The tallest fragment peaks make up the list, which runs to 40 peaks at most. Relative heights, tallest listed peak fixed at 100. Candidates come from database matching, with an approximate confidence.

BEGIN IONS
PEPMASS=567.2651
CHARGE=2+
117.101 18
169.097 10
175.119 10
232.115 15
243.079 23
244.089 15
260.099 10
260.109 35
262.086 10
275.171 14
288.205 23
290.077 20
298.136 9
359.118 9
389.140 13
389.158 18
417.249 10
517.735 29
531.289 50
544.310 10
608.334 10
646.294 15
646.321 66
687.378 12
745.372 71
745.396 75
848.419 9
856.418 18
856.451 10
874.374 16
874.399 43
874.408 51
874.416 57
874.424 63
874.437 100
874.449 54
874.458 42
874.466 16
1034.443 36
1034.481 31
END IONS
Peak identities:
| m/z | ion |
|---|---|
| 175.119 | y1 +R |
| 288.205 | y2 +L |
| 417.249 | y3 +E |
| 531.289 | y4 +N |
| 646.321 | y5 +D |
| 745.372 | y6 +V |
| 874.424 | y7 +E |
| 1034.443 | y8 +C(cam) |
| 517.735 | y8²⁺ |
| 260.109 | b2 +VC(cam) |
| 856.418 | y7-H2O |
| 232.115 | a2 |
| 359.118 | internal-DNE |
Peptide candidates:
1) VC(cam)EVDNELR: 0.99
PTMs: carbamidomethylation on C2
Formula: C45H76N14O18S
Monoisotopic mass: 1132.5183 Da
Error: -2.3 ppm
Bonds covered: 8 of 8
Species: Homo sapiens
Precursor neutral mass: 1132.516 Da

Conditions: The material is from Homo sapiens. The sample: material: induced pluripotent stem cells; strain: 32R1-P32. Proteins were cut into peptides with trypsin. Acquisition instrument: TripleTOF 5600.